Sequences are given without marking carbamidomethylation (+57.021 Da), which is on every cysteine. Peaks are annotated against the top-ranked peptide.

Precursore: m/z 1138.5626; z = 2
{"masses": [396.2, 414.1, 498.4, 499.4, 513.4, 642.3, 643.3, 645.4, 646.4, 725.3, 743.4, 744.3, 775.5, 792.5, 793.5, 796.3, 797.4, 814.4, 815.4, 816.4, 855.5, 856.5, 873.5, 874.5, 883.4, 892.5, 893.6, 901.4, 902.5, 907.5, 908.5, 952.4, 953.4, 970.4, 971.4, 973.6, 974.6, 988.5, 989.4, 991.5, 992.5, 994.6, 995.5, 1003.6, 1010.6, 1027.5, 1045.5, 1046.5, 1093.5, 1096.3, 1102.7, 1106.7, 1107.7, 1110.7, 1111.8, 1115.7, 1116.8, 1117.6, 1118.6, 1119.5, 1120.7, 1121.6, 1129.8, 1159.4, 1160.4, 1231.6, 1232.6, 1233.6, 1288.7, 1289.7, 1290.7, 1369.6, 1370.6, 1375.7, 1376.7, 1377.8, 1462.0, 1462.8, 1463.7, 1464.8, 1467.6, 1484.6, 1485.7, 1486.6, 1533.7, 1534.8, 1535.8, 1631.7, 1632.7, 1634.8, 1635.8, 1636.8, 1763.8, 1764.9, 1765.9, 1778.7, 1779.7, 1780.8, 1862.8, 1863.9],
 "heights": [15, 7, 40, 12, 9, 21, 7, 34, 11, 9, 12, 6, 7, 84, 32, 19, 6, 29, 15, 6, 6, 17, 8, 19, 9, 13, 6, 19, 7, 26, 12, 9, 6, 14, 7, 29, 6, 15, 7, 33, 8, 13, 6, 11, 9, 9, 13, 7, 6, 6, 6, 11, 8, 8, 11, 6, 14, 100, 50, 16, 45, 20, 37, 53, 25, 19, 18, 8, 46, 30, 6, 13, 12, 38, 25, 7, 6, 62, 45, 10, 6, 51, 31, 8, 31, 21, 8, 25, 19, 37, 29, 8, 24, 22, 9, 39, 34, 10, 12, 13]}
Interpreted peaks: 498.4 = y4+ | 645.4 = y5+ | 792.5 = y6+ | 907.5 = y7+ | 1117.6 = y9+ | 1231.6 = y10+ | 1288.7 = y11+ | 1375.7 = y12+ | 1462.8 = y13+ | 1533.7 = y14+ | 1634.8 = y15+ | 1763.8 = y16+ | 1862.8 = y17+ | 414.1 = b3+ | 513.4 = b4+ | 642.3 = b5+ | 743.4 = b6+ | 814.4 = b7+ | 901.4 = b8+ | 988.5 = b9+ | 1045.5 = b10+ | 1159.4 = b11+ | 1369.6 = b13+ | 1484.6 = b14+ | 1631.7 = b15+ | 1778.7 = b16+ | 775.5 = y6-NH3+ | 1003.6 = y8-NH3+ | 396.2 = b3-H2O+ | 725.3 = b6-H2O+ | 796.3 = b7-H2O+ | 883.4 = b8-H2O+ | 970.4 = b9-H2O+ | 1027.5 = b10-H2O+ | 1467.6 = b14-NH3+ | 1129.8 = p-H2O++ | 499.4 = y4+ 13C | 643.3 = b5+ 13C | 646.4 = y5+ 13C | 744.3 = b6+ 13C | 793.5 = y6+ 13C | 815.4 = b7+ 13C | 902.5 = b8+ 13C | 908.5 = y7+ 13C | 989.4 = b9+ 13C | 1046.5 = b10+ 13C | 1118.6 = y9+ 13C | 1160.4 = b11+ 13C | 1232.6 = y10+ 13C | 1289.7 = y11+ 13C | 1370.6 = b13+ 13C | 1376.7 = y12+ 13C | 1463.7 = y13+ 13C | 1485.7 = b14+ 13C | 1534.8 = y14+ 13C | 1632.7 = b15+ 13C | 1635.8 = y15+ 13C | 1764.9 = y16+ 13C | 1779.7 = b16+ 13C | 1863.9 = y17+ 13C
Proposed sequence: HEFVETASSGNPLDFFPILR, 90%
PTMs: none | Calculated mass: 2275.1273 Da | Precursor mass error: -7.3 ppm | Bonds covered: 13 of 19 | Measured neutral mass: 2275.111 Da | Order not shown by the fragments: H1-F3, P12-L13, P17-R20

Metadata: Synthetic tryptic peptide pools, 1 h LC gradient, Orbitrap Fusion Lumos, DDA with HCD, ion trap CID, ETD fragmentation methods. Recorded for this sample: run type: standard; material: synthetic tryptic peptide pool. Note that fragmentation was by CID. The fragment scans are low resolution (about ±0.5 m/z). These are synthetic peptides, not a digest.